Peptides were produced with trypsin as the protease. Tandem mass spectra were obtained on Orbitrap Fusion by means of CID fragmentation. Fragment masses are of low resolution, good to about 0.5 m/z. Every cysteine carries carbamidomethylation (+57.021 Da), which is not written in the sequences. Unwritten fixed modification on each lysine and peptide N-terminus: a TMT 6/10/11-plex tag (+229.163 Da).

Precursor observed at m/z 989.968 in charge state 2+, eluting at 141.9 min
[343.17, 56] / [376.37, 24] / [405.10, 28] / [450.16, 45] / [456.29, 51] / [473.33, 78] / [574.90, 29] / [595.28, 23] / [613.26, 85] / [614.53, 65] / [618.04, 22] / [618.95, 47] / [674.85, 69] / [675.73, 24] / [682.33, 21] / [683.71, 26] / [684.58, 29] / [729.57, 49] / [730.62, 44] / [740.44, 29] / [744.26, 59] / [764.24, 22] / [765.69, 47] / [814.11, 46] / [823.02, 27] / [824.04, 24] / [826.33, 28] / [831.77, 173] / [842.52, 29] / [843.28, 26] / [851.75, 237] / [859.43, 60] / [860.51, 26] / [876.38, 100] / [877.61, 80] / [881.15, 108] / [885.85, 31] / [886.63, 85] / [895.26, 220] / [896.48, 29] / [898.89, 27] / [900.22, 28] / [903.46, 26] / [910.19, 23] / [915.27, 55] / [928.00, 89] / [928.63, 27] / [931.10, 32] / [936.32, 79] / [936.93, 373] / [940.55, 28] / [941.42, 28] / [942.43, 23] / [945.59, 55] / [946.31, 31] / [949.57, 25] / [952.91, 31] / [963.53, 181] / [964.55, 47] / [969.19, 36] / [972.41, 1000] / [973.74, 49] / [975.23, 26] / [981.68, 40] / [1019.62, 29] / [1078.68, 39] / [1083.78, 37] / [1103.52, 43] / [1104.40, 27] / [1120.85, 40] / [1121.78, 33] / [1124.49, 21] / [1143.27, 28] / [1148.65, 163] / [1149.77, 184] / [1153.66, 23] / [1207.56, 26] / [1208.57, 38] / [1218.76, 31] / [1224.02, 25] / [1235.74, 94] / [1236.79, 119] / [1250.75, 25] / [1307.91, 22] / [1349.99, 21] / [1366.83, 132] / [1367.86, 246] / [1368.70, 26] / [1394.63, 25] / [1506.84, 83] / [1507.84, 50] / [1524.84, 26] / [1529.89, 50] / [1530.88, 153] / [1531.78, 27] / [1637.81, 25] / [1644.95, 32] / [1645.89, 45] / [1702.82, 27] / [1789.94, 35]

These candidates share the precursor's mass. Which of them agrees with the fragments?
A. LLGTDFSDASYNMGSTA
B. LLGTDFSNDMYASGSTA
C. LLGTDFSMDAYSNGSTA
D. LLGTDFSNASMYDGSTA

LLGTDFSNASMYDGSTA, choice D. Count of matched b and y ions: 12 for A, 9 for B, 11 for C and 17 for D.

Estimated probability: 99%
Peak labels: y5 (450.16) | y6 (613.26) | y7 (744.26) | y11 (1103.52) | b1 (343.17) | b2 (456.29) | b4 (614.53) | b5 (729.57) | b6 (876.38) | b7 (963.53) | b9 (1148.65) | b10 (1235.74) | b11 (1366.83) | b12 (1529.89) | b13 (1644.95) | y6-H2O (595.28) | b7-H2O (945.59) | b10-NH3 (1218.76) | b7 iso1 (964.55) | y11 iso1 (1104.40)